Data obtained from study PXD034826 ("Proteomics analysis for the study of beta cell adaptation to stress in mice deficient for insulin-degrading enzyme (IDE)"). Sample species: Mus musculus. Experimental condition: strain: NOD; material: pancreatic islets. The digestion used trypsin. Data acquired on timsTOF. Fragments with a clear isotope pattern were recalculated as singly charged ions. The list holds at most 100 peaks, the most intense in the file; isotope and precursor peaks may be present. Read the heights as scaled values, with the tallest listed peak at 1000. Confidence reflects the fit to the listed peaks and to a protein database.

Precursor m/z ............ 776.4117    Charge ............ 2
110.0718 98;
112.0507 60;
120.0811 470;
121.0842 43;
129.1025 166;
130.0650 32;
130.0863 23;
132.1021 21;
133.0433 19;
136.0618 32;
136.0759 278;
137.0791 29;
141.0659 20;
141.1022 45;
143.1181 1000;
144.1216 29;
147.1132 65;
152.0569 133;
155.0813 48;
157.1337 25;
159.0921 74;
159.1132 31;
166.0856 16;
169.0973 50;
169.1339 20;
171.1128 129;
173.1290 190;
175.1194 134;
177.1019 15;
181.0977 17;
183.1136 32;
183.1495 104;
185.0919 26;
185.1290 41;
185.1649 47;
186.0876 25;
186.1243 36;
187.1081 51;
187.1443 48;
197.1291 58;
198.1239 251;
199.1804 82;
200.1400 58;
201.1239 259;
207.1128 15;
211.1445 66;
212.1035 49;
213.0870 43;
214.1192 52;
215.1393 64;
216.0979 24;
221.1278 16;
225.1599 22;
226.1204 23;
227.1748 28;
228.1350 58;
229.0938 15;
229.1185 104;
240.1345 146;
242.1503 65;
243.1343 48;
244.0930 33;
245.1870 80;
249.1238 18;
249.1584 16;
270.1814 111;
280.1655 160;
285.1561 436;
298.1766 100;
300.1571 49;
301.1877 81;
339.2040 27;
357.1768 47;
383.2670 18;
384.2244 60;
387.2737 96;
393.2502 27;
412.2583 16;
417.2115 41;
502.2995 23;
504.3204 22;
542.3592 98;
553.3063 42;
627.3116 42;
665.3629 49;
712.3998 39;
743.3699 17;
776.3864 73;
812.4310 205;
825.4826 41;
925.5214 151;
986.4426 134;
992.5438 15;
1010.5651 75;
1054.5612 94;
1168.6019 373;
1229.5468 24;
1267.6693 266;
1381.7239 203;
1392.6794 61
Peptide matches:
  [Carbamidomethyl]-INVNEIFYDLVR (confidence 0.85)
Elemental formula: C71H110N18O21
Theoretical neutral mass: 1550.8093 Da
Precursor error: -0.3 ppm
Bond coverage: 10 of 11
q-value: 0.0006
Measured neutral mass: 1550.809 Da
Labelled peaks:
y1 175.1194
y3 387.2737
y4 502.2995
y5 665.3629
y6 812.4310
y7 925.5214
y8 1054.5612
y9 1168.6019
y10 1267.6693
y11 1381.7239
b1 171.1128
b2 285.1561
b3 384.2244
b5 627.3116
a1 143.1181
internal NV-CO 186.1243
internal DL-CO 201.1239
internal NV 214.1192
internal EI-CO 215.1393
internal NE-CO 216.0979
internal DL 229.1185
internal EI 243.1343
internal NE 244.0930
internal NEI 357.1768
imm. F 120.0811
imm. Y 136.0759
imm. F iso1 121.0842
imm. Y iso1 137.0791
a1 iso1 144.1216